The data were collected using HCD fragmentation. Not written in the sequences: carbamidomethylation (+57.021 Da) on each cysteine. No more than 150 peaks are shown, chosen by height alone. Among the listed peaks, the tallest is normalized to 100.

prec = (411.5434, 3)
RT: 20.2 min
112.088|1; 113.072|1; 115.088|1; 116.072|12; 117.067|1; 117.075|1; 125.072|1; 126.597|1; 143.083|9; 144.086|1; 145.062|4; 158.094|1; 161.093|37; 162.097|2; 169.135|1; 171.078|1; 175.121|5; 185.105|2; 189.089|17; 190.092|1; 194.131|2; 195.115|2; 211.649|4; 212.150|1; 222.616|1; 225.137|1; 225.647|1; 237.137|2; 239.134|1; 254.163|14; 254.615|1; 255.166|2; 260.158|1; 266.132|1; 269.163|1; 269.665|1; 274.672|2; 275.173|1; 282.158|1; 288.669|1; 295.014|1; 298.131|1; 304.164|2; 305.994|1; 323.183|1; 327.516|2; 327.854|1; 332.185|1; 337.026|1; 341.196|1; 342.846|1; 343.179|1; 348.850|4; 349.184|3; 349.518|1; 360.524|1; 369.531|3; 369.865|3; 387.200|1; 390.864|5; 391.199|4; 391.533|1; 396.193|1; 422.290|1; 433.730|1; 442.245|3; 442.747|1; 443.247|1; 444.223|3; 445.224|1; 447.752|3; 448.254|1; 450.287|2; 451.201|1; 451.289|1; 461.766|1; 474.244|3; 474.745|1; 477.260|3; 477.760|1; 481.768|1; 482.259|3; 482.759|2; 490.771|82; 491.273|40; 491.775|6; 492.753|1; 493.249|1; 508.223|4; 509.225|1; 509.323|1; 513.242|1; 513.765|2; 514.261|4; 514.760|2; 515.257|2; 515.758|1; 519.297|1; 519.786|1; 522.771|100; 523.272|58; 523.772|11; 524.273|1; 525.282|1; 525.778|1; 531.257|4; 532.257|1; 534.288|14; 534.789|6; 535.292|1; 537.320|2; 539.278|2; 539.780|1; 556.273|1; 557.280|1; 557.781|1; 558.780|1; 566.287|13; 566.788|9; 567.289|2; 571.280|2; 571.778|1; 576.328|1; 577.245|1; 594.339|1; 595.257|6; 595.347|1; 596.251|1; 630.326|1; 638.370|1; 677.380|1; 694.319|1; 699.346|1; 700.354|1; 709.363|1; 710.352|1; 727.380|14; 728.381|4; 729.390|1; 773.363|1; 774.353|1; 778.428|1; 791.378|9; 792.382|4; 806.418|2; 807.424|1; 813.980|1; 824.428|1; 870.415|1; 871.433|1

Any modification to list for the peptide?
Yes: oxidation on M9.

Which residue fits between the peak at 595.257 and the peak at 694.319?
The difference is 99.062, which corresponds to valine (V), residue mass 99.068.

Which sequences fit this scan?
TSPRPVSGM[Oxidation]ER [0.99]

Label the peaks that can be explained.
522.771 -> y9^2, 490.771 -> y9-64^2, 523.272 -> y9^2 M+1, 491.273 -> y9-64^2 M+1, 161.093 -> a2, 189.089 -> b2, 254.163 -> int. PR, 534.288 -> y10-64^2, 727.380 -> y7-64, 566.287 -> y10^2, 523.772 -> y9^2 M+2, 791.378 -> y7, 566.788 -> y10^2 M+1, 595.257 -> y5, 534.789 -> y10-64^2 M+1, 491.775 -> y9-64^2 M+2, 175.121 -> y1, 508.223 -> y4, 531.257 -> y5-64, 728.381 -> y7-64 M+1, 348.850 -> y9^3, 514.261 -> y9-17^2, 792.382 -> y7 M+1, 145.062 -> int. SG, 444.223 -> y4-64, 349.184 -> y9^3 M+1, 442.245 -> b4, 474.244 -> y8^2, 450.287 -> int. PRPV, 255.166 -> int. PR M+1, 513.765 -> y9-18^2, 304.164 -> y2, 162.097 -> a2 M+1, 515.257 -> y9-17^2 M+2, 537.320 -> int. PRPVS, 567.289 -> y10^2 M+2, 514.760 -> y9-17^2 M+1, 474.745 -> y8^2 M+1, 190.092 -> b2 M+1, 298.131 -> y5^2, 535.292 -> y10-64^2 M+2, 341.196 -> int. SPR, 171.078 -> b2-18, 396.193 -> y7^2, 451.201 -> y3, 532.257 -> y5-64 M+1, 594.339 -> int. PRPVSG, 509.225 -> y4 M+1, 117.067 -> int. SG-28, 557.781 -> y10-18^2 M+1, 557.280 -> y10-18^2, 524.273 -> y9^2 M+3, 158.094 -> y1-17, 222.616 -> y4-64^2, 387.200 -> y3-64, 577.245 -> y5-18, 515.758 -> y9-17^2 M+3, 323.183 -> int. SPR-18, 112.088 -> immonium R-17, 451.289 -> int. PRPV M+1, 266.132 -> y5-64^2, 349.518 -> y9^3 M+2, 445.224 -> y4-64 M+1, 694.319 -> y6, 729.390 -> y7-64 M+2, 595.347 -> int. PRPVSG M+1, 774.353 -> y7-17, 773.363 -> y7-18, 638.370 -> b6, 630.326 -> y6-64, 443.247 -> b4 M+1, 254.615 -> y4^2